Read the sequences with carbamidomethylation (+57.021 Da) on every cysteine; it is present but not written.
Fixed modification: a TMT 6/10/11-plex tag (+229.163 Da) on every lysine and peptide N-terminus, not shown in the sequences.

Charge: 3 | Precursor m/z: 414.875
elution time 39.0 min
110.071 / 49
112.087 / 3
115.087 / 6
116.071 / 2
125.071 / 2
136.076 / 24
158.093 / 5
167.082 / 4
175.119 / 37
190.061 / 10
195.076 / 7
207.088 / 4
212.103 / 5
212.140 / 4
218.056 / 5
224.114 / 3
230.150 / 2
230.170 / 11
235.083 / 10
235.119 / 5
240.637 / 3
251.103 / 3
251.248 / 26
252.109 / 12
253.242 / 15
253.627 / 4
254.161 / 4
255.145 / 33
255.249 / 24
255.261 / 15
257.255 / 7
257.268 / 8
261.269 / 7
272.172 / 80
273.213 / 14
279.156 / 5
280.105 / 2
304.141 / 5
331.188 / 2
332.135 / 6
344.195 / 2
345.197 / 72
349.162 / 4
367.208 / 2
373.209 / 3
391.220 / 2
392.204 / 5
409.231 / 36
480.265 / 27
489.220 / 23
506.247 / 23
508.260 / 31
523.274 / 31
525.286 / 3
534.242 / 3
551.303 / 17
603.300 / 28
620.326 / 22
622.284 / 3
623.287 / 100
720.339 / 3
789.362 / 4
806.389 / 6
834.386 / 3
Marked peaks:
110.071: immonium H
112.087: immonium R-NH3
136.076: immonium Y
158.093: y1-NH3
175.119: y1
212.103: internal PN
224.114: internal NH-CO
230.170: tag ion
235.119: internal HP
252.109: internal NH
253.627: y4-NH3 2+
254.161: y2-H2O
255.145: y2-NH3
272.172: y2
345.197: b1
349.162: internal PNH
391.220: y3-H2O
392.204: y3-NH3
409.231: y3
480.265: a2
506.247: y4-NH3
508.260: b2
523.274: y4
603.300: y5-NH3
620.326: y5
623.287: b3
720.339: b4
806.389: a5
834.386: b5
Matches:
* DYDPNHPR, probability 0.99
PTMs: only the fixed ones; Molecular formula: C51[13C]4H80N15[15N]O17; Theoretical neutral mass: 1241.5992 Da; Matched intensity: 72%; Bond coverage: 7 of 7; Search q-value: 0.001; Precursor neutral mass: 1241.603 Da

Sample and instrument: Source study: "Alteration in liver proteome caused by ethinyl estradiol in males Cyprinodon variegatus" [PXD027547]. organism=Cyprinodon variegatus. Experimental condition: run type: fraction series; material: liver; sex: male; TMT mix: 5 ethinyl estradiol 100 ng/L pools and 5 solvent control (DMSO) pools; time: 7 days exposure. Digestion: trypsin. Instrument of acquisition: LTQ Orbitrap Elite.